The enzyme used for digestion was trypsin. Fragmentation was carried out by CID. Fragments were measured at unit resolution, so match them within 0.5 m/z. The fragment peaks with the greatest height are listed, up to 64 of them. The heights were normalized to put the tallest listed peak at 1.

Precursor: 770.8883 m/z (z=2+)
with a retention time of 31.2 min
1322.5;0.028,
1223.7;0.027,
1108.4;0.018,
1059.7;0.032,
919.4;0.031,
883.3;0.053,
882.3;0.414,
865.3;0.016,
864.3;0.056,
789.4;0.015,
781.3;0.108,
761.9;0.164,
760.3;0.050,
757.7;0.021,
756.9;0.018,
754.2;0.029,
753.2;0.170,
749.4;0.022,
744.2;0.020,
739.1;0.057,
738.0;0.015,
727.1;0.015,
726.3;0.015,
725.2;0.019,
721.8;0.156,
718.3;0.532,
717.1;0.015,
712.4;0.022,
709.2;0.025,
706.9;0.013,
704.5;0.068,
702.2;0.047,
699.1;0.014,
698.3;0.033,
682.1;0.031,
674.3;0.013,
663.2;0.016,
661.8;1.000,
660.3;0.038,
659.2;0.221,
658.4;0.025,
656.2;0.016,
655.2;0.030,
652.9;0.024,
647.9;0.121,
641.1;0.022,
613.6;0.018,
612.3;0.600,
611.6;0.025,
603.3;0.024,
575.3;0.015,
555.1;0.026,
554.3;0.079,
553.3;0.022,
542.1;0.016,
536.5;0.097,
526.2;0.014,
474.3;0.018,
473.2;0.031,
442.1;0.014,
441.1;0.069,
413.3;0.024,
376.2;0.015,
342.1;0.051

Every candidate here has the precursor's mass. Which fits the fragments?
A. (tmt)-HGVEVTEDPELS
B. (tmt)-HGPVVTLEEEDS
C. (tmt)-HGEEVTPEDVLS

Answer: C, (tmt)-HGEEVTPEDVLS. The b and y ion matches total 3 for A, 1 for B and 14 for C.

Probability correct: 99%
Fragment annotation: b9^2 at 612.3, y6-H2O at 641.1, y6 at 659.2, y6+i at 660.3, b10^2 at 661.8, b4 at 682.1, b11^2 at 718.3, a5 at 753.2, y7 at 760.3, precursor-H2O^2 at 761.9, b5 at 781.3, b6-H2O at 864.3, b6-H2O+i at 865.3, b6 at 882.3, b6+i at 883.3, b10 at 1322.5